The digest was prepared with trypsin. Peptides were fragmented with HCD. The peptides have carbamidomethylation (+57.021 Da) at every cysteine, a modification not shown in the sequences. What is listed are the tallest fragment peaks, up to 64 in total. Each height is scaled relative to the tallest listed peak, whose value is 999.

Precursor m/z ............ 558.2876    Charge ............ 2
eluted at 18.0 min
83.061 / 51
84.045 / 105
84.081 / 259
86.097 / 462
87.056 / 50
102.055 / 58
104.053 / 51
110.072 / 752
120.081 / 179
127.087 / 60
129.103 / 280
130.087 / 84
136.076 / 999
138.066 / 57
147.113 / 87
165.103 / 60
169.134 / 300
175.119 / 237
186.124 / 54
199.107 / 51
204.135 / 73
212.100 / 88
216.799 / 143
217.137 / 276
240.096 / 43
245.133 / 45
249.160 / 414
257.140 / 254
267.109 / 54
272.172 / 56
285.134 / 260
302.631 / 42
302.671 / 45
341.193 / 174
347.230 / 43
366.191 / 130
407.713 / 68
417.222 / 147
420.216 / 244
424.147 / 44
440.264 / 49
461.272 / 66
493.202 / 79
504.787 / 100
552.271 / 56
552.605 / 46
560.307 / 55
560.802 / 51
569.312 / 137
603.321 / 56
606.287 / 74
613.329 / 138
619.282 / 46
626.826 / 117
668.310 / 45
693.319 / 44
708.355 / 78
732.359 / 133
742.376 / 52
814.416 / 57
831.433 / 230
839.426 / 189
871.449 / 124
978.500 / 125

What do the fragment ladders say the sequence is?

The neutral mass is 1114.561 Da for the 2+ precursor at m/z 558.2876.

The y series is read from the C-terminus and starts from water plus a proton (19.018):
y1 147.113: +128.095 = K
y2 204.135: +57.022 = G
y3 341.193: +137.058 = H
y4 440.264: +99.071 = V
y5 603.321: +163.057 = Y
y7 814.416: +211.095 = possibly N + P (order not shown)
y8 871.449: +57.033 = G
What is left from the last y ion to MH+: 244.12 = possibly F + P, or L/I + M (order not shown)

Together the steps give [gap 244.12]G[gap 211.095]YVHGK, with each open stretch written as its mass.

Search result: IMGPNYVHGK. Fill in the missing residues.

244.12 = IM (calculated 244.125)
211.095 = PN (calculated 211.096)
Calculated mass 1114.559 Da; observed 1114.561 Da.

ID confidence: 0.99
Peak labels: 84.081 (imm K-NH3) | 86.097 (imm L/I) | 87.056 (imm N) | 104.053 (imm M) | 110.072 (imm H) | 129.103 (y_1-H2O) | 130.087 (y_1-NH3) | 136.076 (imm Y) | 147.113 (y_1) | 186.124 (y_2-H2O) | 204.135 (y_2) | 217.137 (a_2) | 245.133 (b_2) | 341.193 (y_3) | 407.713 (y_7^2) | 440.264 (y_4) | 603.321 (y_5) | 814.416 (y_7) | 871.449 (y_8)